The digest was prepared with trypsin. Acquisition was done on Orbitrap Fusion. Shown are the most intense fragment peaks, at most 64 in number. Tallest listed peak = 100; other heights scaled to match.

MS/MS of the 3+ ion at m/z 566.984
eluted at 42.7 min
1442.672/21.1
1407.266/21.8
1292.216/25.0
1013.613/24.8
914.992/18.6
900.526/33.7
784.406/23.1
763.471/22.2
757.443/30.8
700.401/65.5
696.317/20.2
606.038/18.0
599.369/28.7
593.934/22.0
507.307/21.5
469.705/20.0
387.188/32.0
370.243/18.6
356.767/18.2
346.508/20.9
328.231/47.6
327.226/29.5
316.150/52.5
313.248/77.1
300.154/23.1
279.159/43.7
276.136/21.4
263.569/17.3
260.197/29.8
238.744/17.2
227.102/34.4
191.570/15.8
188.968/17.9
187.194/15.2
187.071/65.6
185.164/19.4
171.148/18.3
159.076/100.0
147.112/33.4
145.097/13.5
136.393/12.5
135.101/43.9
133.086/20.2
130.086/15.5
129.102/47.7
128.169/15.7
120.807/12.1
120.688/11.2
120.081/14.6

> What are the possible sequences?
1) DALSDLAIHFLDKIK: firm, 99%

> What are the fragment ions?
| m/z | ion |
|---|---|
| 147.112 | y1+ +K |
| 260.197 | y2+ +I |
| 763.471 | y6+ |
| 900.526 | y7+ +H |
| 1013.613 | y8+ +I |
| 507.307 | y8++ |
| 599.369 | y10++ +LA |
| 700.401 | y12++ +SD |
| 187.071 | b2+ +DA |
| 300.154 | b3+ +L |
| 387.188 | b4+ +S |
| 129.102 | y1-H2O+ |
| 130.086 | y1-NH3+ |
| 159.076 | a2+ |
| 316.150 | int LSD |
| 120.081 | imm F |

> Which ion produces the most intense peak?
At m/z 159.076: a2+, corresponding to the first 2 residues (DA), charge 1+, minus CO.

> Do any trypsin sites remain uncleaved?
Uncut after K13; total 1.